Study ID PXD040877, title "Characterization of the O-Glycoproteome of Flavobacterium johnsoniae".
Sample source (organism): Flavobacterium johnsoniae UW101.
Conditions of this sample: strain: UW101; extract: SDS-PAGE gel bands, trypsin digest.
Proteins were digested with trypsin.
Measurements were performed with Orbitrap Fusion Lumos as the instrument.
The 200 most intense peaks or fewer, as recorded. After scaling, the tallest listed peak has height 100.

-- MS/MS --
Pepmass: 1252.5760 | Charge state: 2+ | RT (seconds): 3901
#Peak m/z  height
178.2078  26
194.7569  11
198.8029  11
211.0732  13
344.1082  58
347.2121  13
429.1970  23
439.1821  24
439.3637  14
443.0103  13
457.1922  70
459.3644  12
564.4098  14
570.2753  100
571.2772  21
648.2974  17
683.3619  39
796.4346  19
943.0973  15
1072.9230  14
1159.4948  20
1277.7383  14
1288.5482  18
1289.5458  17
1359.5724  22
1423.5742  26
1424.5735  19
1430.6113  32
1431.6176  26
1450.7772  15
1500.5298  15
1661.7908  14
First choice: [Acetyl]-EGDLLLLDVAAEYANYSSDM[Oxidation]TR [low, 40%]
Peak assignments: 211.0732 [b2-H2O] | 344.1082 [b3] | 429.1970 [a4] | 439.1821 [b4-H2O] | 457.1922 [b4] | 570.2753 [b5] | 571.2772 [b5 iso1] | 648.2974 [y6-CH4SO] | 683.3619 [b6] | 1159.4948 [y10-CH4SO] | 1288.5482 [y11-CH4SO] | 1289.5458 [y11-CH4SO iso1] | 1359.5724 [y12-CH4SO] | 1423.5742 [y12] | 1424.5735 [y12 iso1] | 1430.6113 [y13-CH4SO] | 1431.6176 [y13-CH4SO iso1]